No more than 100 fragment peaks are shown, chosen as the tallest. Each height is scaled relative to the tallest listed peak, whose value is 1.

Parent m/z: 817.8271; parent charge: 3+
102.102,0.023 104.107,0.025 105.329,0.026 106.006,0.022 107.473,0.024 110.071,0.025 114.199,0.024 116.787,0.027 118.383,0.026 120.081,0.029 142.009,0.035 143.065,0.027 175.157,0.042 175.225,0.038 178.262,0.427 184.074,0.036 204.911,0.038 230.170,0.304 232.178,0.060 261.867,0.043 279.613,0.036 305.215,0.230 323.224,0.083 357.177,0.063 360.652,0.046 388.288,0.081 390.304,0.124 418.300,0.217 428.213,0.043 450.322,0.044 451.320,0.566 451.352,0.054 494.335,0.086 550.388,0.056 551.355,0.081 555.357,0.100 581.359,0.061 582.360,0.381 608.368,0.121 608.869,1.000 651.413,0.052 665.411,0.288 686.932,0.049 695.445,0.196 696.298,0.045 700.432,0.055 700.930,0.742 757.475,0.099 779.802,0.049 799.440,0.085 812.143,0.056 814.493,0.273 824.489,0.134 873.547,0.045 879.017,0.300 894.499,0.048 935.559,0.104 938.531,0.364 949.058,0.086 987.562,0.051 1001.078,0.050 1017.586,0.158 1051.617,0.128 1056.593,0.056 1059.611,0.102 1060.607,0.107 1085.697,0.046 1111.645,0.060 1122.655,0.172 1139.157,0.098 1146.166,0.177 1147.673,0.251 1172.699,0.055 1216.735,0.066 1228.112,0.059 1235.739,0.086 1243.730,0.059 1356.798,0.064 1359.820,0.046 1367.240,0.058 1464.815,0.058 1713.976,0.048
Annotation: 110.07: Imm-H, 305.22: tag ion, 357.18: int(INE), 390.30: a1, 418.30: b1, 428.21: int(AINE), 451.32: y1, 494.34: b3 2+, 551.36: b4 2+, 555.36: b2, 582.36: y2, 608.87: b5 2+, 665.41: b6 2+, 695.45: y3, 700.93: b7 2+, 757.48: b8 2+, 799.44: int(HK(+304.21)ND), 812.14: parent-NH3 3+, 814.49: b9 2+, 824.49: y4, 879.02: b10 2+, 935.56: b11 2+, 938.53: y5, 949.06: y11 2+, 1001.08: b12 2+, 1017.59: y12 2+, 1051.62: y6, 1122.66: y7, 1216.74: b5, 1235.74: y8, 1464.82: y10
First choice: (+304.21)-LHK(+304.21)NDIAINELMK(+304.21)
Match confidence: near certain
PTMs: a TMTpro tag on the N-terminus, a TMTpro tag on K3 and a TMTpro tag on K13 | Calculated mass: 2450.4501 Da | Precursor mass error: +3.8 ppm | Explained intensity: 64% | Bonds covered: 12 of 12 | Protein: 26S proteasome non-ATPase regulatory subunit 7 (Psmd7, P26516) | Residues: 101-113 | Organism: Mus musculus

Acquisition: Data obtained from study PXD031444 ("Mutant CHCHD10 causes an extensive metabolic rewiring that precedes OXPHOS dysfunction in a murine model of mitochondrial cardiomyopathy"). The sample was taken from Mus musculus. Conditions of this sample: material: heart. Proteolytic enzyme: trypsin. Run on Orbitrap Fusion Lumos, fragmented with HCD.